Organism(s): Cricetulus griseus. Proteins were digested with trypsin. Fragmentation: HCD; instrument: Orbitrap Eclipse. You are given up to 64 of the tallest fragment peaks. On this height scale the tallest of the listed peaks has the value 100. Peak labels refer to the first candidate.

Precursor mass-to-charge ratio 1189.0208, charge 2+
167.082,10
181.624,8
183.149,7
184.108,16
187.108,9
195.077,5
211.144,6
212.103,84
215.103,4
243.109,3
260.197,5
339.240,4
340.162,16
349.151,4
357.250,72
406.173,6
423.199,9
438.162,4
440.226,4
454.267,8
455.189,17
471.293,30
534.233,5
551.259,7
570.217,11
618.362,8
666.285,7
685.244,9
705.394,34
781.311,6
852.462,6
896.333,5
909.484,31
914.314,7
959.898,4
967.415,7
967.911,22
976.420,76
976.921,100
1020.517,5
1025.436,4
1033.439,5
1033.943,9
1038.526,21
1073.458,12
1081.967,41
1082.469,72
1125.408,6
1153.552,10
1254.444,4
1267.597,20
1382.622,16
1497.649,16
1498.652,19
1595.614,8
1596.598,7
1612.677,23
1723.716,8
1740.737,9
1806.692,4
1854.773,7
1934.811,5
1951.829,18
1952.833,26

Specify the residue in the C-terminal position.
Lysine, K.

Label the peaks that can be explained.
260.197 = y2, 357.250 = y3, 471.293 = y4, 618.362 = y5, 705.394 = y6, 852.462 = y7, 909.484 = y8, 1038.526 = y9, 1153.552 = y10, 1267.597 = y11, 1382.622 = y12, 1497.649 = y13, 1612.677 = y14, 1740.737 = y15, 1854.773 = y16, 1951.829 = y17, 976.420 = y17++, 1033.439 = y18++, 1081.967 = y19++, 215.103 = b2, 339.240 = y3-H2O, 454.267 = y4-NH3, 1020.517 = y9-H2O, 1723.716 = y15-NH3, 1934.811 = y17-NH3, 967.415 = y17-H2O++, 967.911 = y17-NH3++, 1073.458 = y19-NH3++, 187.108 = a2, 183.149 = internal PL-CO, 184.108 = internal PN-CO, 211.144 = internal PL, 212.103 = internal PN, 243.109 = internal NQ, 340.162 = internal PNQ, 349.151 = internal SFN, 423.199 = internal PNPN, 455.189 = internal PNQD, 551.259 = internal PNPNQ, 570.217 = internal PNQDD, 666.285 = internal PNPNQD, 685.244 = internal PNQDDD, 976.921 = y17++ isotope, 1033.943 = y18++ isotope, 1082.469 = y19++ isotope, 1498.652 = y13 isotope, 1952.833 = y17 isotope

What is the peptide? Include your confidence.
  DVPNPNQDDDNDEGFSFNPLK (99%)

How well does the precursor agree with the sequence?
The error is +5.4 ppm, given a calculated m/z of 1189.0144.

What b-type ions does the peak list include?
b2.

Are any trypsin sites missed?
No missed cleavages.